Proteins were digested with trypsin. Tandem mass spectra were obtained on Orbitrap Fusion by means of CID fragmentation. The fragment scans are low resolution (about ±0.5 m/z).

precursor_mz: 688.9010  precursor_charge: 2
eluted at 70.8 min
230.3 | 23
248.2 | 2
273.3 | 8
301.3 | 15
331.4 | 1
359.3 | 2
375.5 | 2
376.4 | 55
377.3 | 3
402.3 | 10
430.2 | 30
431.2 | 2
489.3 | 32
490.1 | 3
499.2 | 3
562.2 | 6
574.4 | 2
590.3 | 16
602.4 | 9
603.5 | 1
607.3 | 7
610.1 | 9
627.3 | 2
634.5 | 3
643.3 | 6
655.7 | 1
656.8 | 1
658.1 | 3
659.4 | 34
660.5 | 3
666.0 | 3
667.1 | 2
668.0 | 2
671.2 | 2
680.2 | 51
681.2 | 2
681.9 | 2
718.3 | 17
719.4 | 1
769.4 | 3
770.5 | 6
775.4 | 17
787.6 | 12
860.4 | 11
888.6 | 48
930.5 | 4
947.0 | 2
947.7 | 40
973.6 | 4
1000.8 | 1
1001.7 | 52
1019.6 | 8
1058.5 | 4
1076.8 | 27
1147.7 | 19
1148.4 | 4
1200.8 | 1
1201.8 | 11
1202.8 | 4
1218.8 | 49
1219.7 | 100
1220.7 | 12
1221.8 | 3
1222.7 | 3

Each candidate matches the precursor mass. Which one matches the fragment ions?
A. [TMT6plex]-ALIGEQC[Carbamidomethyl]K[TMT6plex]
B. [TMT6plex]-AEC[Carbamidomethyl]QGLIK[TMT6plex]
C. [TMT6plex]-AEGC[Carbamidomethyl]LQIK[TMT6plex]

The peptide is [TMT6plex]-AEC[Carbamidomethyl]QGLIK[TMT6plex] (B).

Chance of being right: 99%
Annotation: a1 at 273.3 | b1 at 301.3 | y1 at 376.4 | y1 isotope at 377.3 | a2 at 402.3 | b2 at 430.2 | b2 isotope at 431.2 | y2 at 489.3 | y2 isotope at 490.1 | a3 at 562.2 | b3 at 590.3 | y3 at 602.4 | y3 isotope at 603.5 | y4 at 659.4 | y4 isotope at 660.5 | precursor-18^2+ at 680.2 | b4 at 718.3 | b4 isotope at 719.4 | y5-17 at 770.5 | b5 at 775.4 | y5 at 787.6 | a6 at 860.4 | b6 at 888.6 | y6-17 at 930.5 | y6 at 947.7 | a7 at 973.6 | b7 at 1001.7 | y7-18 at 1058.5 | y7 at 1076.8